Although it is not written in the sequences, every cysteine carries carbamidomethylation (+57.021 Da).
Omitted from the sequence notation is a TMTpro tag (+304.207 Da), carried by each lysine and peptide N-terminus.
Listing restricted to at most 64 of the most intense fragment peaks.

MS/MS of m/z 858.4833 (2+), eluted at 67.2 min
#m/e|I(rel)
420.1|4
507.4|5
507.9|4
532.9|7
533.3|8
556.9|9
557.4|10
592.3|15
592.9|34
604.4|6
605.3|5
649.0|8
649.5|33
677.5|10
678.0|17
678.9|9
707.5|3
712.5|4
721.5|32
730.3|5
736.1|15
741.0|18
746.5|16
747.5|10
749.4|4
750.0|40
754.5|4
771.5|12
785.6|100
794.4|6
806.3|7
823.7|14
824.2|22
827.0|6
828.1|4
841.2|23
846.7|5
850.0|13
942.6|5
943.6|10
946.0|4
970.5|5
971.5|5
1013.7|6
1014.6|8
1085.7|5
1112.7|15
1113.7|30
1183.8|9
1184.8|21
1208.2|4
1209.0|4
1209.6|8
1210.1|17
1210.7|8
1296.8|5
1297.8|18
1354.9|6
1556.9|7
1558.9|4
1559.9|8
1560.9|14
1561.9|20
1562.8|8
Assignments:
y_5	420.1
y_6	533.3
b_8++	556.9
b_9++	592.3
y_7	604.4
b_11++	677.5
b_4	746.5
b_6	942.6
y_11	970.5
b_7	1013.7
b_8	1112.7
b_9	1183.8
b_10	1296.8
Best match: RVGEPVAVALGSGAE - 0.99
PTMs: only the fixed ones | Molecular formula: C68[13C]7H127N19[15N]2O24 | Monoisotopic mass: 1714.9538 Da | Bonds covered: 7 of 14 | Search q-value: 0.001 | Protein match: Electron transfer flavoprotein, alpha subunit (KY5_0896c, A0A291Q368) | Taxon: Streptomyces formicae | Termini: one end was not made by the enzyme | Stretches of unproven order: R1-E4, P5-V6, S12-E15

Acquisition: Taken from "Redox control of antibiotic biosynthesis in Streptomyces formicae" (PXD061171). Sample source (organism): Streptomyces formicae. Experimental condition: material: whole-cell biomass; medium: SFM agar; time: 5 days growth. The proteins underwent trypsin digestion. The instrument in this experiment was Orbitrap Eclipse; ions were fragmented by CID. Low-resolution MS/MS; allow 0.5 m/z on fragment masses.